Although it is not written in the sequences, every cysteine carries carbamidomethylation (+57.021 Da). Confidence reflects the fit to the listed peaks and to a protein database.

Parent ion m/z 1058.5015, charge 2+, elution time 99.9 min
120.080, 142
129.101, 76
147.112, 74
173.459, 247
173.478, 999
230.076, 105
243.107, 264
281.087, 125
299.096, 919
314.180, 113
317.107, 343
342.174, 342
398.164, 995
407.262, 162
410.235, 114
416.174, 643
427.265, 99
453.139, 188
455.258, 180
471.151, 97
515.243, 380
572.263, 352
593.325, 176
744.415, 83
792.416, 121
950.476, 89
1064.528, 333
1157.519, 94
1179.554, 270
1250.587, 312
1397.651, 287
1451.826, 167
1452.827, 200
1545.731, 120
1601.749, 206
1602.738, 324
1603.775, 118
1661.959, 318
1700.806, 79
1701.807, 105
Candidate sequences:
1. [+43.0058]-DASVVGFFADGGSAAQGEFLK (very likely, 90%)
Modified residues: carbamylation on the N-terminus; Chemical formula: C94H138N24O32; Monoisotopic mass: 2114.9909 Da; Precursor mass error: -1.2 ppm; Cleavages seen: 13 of 20; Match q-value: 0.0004; Neutral mass: 2114.988 Da
Annotated peaks:
ion	m/z
b(4)-H2O	398.164
b(3)-H2O	299.096
b(4)	416.174
b(5)	515.243
b(6)	572.263
b(3)	317.107
y(11)	1064.528
y(13)	1250.587
y(14)	1397.651
y(12)	1179.554
y(16)	1601.749
y(5)	593.325
y(3)	407.262
imm(F)	120.080
y(7)	792.416
b(2)	230.076
y(17) isotope	1701.807
y(17)	1700.806
y(1)-H2O	129.101
y(1)	147.112

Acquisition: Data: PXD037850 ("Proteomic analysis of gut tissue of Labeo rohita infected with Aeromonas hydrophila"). Organism of origin: Labeo rohita. Experimental condition: material: intestine tissue; treatment: vehicle (PBS injection); time: 48 hours post infection. Proteolysis: trypsin. Fragmentation: HCD; instrument: Orbitrap Fusion.